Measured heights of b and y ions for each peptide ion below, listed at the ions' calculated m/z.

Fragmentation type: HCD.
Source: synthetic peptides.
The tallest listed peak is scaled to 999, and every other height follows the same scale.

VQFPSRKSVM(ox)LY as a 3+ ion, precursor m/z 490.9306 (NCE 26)
182.081 : 110 [y1] / 228.134 : 250 [b2]
295.165 : 40 [y2] / 375.203 : 30 [b3]
548.795 : 170 [y9²⁺] / 588.813 : 20 [b10²⁺]
622.329 : 999 [y10²⁺] / 645.355 : 50 [b11²⁺]
686.358 : 350 [y11²⁺] / 1096.582 : 20 [y9]

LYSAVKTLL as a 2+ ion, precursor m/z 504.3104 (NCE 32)
132.102 : 669 [y1] / 245.186 : 180 [y2]
277.155 : 779 [b2] / 346.234 : 60 [y3]
364.187 : 230 [b3] / 438.763 : 110 [b8²⁺]
474.329 : 829 [y4] / 534.292 : 50 [b5]
573.397 : 519 [y5] / 644.434 : 240 [y6]
731.466 : 999 [y7] / 763.435 : 330 [b7]
876.519 : 290 [b8] / 894.529 : 350 [y8]

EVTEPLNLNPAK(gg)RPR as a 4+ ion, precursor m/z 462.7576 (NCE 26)
229.118 : 30 [b2] / 280.172 : 40 [y6³⁺]
330.166 : 10 [b3] / 355.881 : 30 [y8³⁺]
371.228 : 10 [y5²⁺] / 393.895 : 10 [y9³⁺]
419.754 : 739 [y6²⁺] / 459.209 : 90 [b4]
463.941 : 809 [y11³⁺] / 476.775 : 400 [y7²⁺]
533.317 : 370 [y8²⁺] / 556.261 : 90 [b5]
590.339 : 999 [y9²⁺] / 646.881 : 120 [y10²⁺]
669.345 : 30 [b6] / 695.407 : 390 [y11²⁺]
783.388 : 40 [b7]

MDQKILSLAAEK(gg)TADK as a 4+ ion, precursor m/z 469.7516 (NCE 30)
147.113 : 729 [y1] / 247.075 : 310 [b2]
262.140 : 350 [y2] / 333.177 : 509 [y3]
338.685 : 100 [y5²⁺] / 375.133 : 140 [b3]
408.718 : 80 [b7²⁺] / 434.225 : 999 [y4]
438.725 : 320 [y7²⁺] / 474.243 : 440 [y8²⁺]
500.778 : 140 [b9²⁺] / 503.228 : 110 [b4]
530.785 : 300 [y9²⁺] / 574.301 : 180 [y10²⁺]
582.320 : 160 [y15³⁺] / 616.312 : 529 [b5]
676.362 : 709 [y5] / 729.396 : 220 [b6]
805.405 : 440 [y6] / 816.428 : 410 [b7]
876.442 : 669 [y7] / 929.512 : 140 [b8]
947.479 : 470 [y8]

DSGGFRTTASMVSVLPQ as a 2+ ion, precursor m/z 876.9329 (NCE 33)
147.076 : 150 [y1] / 244.129 : 999 [y2]
357.213 : 100 [y3] / 490.725 : 20 [b10²⁺]
556.245 : 20 [b11²⁺] / 605.780 : 20 [b12²⁺]
649.296 : 30 [b13²⁺] / 893.411 : 30 [b9]
980.443 : 50 [b10] / 1111.484 : 50 [b11]
1210.552 : 20 [b12] / 1297.584 : 20 [b13]
1396.653 : 50 [b14] / 1509.737 : 60 [b15]

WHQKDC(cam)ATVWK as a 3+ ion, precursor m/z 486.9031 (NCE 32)
147.113 : 869 [y1] / 216.634 : 20 [y3²⁺]
267.158 : 10 [y4²⁺] / 324.146 : 769 [b2]
333.192 : 999 [y2] / 348.167 : 90 [b5²⁺]
382.692 : 40 [y6²⁺] / 428.182 : 50 [b6²⁺]
432.261 : 180 [y3] / 452.204 : 160 [b3]
463.701 : 50 [b7²⁺] / 504.253 : 110 [y8²⁺]
514.224 : 110 [b8²⁺] / 533.308 : 300 [y4]
563.759 : 80 [b9²⁺] / 568.282 : 100 [y9²⁺]
580.299 : 30 [b4] / 604.345 : 200 [y5]
636.811 : 519 [y10²⁺] / 656.798 : 30 [b10²⁺]
695.326 : 40 [b5] / 764.376 : 120 [y6]
855.357 : 20 [b6] / 879.403 : 140 [y7]
926.394 : 30 [b7] / 1007.498 : 90 [y8]
1027.441 : 40 [b8] / 1126.510 : 70 [b9]
1135.556 : 30 [y9]